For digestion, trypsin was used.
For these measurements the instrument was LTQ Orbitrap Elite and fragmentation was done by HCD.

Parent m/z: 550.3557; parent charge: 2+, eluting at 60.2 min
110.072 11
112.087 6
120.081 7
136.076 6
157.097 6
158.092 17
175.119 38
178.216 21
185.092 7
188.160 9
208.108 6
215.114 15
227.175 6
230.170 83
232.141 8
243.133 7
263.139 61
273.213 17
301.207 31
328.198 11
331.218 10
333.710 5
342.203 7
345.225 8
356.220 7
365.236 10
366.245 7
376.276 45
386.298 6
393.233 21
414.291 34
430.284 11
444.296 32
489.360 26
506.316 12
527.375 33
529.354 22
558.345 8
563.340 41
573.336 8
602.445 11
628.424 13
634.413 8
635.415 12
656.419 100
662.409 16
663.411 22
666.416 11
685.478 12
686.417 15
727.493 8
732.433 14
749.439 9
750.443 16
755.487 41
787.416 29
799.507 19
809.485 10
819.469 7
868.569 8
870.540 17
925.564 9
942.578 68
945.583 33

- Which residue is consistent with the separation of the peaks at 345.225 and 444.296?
  gap=99.071; residue=valine (V); residue mass=99.068

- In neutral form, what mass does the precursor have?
  M = (m/z − 1.00728) × 2 = 1098.697 Da.

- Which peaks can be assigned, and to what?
  112.09 is R-NH3 immonium; 158.09 is y1-NH3; 175.12 is y1; 215.11 is y2-NH3; 230.17 is whole tag; 232.14 is y2; 273.21 is a1; 301.21 is b1; 328.20 is y3-NH3; 342.20 is int LEV; 345.23 is y3; 356.22 is int LLE; 386.30 is a2; 414.29 is b2; 444.30 is y4; 527.38 is b3; 573.34 is y5; 628.42 is a4; 656.42 is b4; 686.42 is y6; 727.49 is a5; 755.49 is b5; 799.51 is y7; 868.57 is b6

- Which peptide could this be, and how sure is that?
  [TMT6plex]-ALLEVLGR (confidence 99%)

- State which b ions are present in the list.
  b1, b2, b3, b4, b5 and b6.

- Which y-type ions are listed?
  y1, y2, y3, y4, y5, y6 and y7.

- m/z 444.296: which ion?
  Identity of m/z 444.296: y4 - the last 4 residues (VLGR), charge 1+.